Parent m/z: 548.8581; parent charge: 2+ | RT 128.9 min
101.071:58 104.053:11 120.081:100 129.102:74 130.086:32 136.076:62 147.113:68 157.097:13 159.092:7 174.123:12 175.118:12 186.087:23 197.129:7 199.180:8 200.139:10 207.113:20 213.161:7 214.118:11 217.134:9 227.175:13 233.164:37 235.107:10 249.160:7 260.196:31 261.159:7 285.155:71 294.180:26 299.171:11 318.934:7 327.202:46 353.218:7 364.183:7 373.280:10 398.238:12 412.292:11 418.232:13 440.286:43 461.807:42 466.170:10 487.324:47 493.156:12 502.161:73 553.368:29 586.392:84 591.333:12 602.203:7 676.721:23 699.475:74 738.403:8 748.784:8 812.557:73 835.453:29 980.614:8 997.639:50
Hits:
1) VGQILVNIIK (99%)
Elemental formula: C51H93N13O13 | Backbone bonds with an ion: 9 of 9 | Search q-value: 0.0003 | Source protein: 4-hydroxy-tetrahydrodipicolinate reductase (dapB, B9L6C6) | Position in protein: 12-21 | Neutral mass: 1095.702 Da
Annotation:
mz,ion
147.113,y1
260.196,y2
373.280,y3
487.324,y4
586.392,y5
699.475,y6
812.557,y7
997.639,y9
157.097,b2
285.155,b3
398.238,b4
130.086,y1-NH3
980.614,y9-NH3
129.102,a2
186.087,internal GQ
199.180,internal IL-CO
213.161,internal LV
214.118,internal VN
227.175,internal IL
299.171,internal GQI
327.202,internal LVN
440.286,internal ILVN
101.071,imm Q

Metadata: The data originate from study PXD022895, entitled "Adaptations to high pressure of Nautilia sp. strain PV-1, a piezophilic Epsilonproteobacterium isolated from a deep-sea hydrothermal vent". Source species: Nautilia sp. PV-1. Conditions of this sample: strain: PV-1; material: cells; genome: NZ_CP026530. The protease used was trypsin. Instrument = Q Exactive HF.